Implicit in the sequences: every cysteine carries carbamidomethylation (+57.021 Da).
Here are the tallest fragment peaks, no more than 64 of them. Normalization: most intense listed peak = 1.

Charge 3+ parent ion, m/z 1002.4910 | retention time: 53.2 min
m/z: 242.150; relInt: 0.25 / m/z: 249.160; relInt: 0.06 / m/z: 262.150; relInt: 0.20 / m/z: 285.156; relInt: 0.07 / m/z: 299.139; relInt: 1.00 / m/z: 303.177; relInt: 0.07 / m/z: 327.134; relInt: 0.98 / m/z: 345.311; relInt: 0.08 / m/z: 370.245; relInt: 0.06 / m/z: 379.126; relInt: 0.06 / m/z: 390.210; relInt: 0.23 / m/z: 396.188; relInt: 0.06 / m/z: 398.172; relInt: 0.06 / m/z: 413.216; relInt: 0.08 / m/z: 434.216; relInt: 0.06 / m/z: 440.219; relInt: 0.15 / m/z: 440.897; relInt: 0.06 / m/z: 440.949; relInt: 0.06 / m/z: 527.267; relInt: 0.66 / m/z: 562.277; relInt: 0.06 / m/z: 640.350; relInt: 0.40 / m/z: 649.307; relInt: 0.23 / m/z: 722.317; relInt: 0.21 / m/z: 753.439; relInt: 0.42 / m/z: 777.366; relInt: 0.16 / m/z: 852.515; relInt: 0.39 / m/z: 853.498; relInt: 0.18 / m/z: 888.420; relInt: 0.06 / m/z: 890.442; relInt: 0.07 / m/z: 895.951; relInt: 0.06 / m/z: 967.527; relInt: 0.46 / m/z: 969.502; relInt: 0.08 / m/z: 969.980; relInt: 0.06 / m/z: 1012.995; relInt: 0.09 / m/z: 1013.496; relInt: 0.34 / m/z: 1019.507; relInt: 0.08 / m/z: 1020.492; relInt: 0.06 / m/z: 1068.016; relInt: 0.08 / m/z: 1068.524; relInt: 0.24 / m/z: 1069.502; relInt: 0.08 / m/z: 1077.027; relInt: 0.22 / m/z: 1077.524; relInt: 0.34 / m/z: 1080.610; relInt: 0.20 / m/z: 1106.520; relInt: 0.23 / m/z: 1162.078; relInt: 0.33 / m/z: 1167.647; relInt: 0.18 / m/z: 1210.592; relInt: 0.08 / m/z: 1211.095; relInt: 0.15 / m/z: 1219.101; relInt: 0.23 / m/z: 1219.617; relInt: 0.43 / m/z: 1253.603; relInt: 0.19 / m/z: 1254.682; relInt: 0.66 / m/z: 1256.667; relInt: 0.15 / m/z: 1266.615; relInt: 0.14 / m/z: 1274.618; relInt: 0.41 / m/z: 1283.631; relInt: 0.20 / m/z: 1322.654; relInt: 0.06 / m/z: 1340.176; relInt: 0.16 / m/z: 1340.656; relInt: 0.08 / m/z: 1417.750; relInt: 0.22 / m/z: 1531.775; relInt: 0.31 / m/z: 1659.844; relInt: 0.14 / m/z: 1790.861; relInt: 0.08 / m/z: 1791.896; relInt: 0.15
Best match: YYIQNGIQSFMQNYSSIDVLLHQSR picked at isotope +1
Confidence in the match: 0.80
Runners-up: YYIQ(deam)NGIQSFMQNYSSIDVLLHQSR, 0.05
Species: Homo sapiens | Precursor neutral mass: 3004.451 Da (M+1 peak)
What each peak is (first sequence):
a2	299.139
b2	327.134
y4	527.267
y11	1254.682
y8	967.527
y6	753.439
y22-NH3++	1274.618
y5	640.350
y7	852.515
y18++ 13C	1077.524
y17++ 13C	1013.496
y20++	1162.078
y13	1531.775
internal IQ	242.150
y18-NH3++	1068.524
y21++	1219.101
y3	390.210
y12	1417.750
y18++	1077.027
b6-NH3	722.317
y9	1080.610
y2	262.150
y10	1167.647
b3	440.219
y21-NH3++ 13C	1211.095
y14	1659.844
y17++	1012.995
internal IQNG	413.216
y18-H2O++	1068.016
y15	1790.861
y21-NH3++	1210.592
internal NGI	285.156
y15++	895.951

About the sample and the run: The analysed material came from Homo sapiens. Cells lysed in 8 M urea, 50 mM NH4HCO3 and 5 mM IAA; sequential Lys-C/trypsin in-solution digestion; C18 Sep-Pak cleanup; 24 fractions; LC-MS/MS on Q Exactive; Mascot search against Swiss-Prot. For these spectra the fragmentation method was HCD.